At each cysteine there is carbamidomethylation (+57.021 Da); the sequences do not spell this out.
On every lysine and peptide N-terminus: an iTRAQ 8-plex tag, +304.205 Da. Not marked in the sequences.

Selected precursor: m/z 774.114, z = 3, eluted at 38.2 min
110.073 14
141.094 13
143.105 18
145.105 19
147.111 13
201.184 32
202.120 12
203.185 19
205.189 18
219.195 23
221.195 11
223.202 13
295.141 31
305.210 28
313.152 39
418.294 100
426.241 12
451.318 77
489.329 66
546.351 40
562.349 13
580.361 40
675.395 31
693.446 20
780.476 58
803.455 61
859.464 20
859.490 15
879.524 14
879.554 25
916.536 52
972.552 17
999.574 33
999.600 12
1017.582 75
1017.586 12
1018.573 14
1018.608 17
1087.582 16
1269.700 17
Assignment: LAPSEGLDLSIANANVK
Estimated confidence: high
Not ruled out: none in contention
Modified residues: only the fixed ones
Calculated mass: 2319.3259 Da
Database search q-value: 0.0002
Precursor neutral mass: 2319.320 Da
Order not shown by the fragments: P3-G6, L9-V16
Assigned peaks:
- y1, 451.318
- b1, 418.294
- b2, 489.329
- b6, 859.490
- b7, 972.552
- b8, 1087.582
- y14-NH3^2, 859.464
- b10-H2O, 1269.700
- whole tag, 305.210

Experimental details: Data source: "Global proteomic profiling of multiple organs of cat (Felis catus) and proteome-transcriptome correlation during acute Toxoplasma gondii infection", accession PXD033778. Species sampled: Felis catus. Conditions of this sample: time: 7 days post-infection. Digest: trypsin. The mass spectrometer was TripleTOF 5600.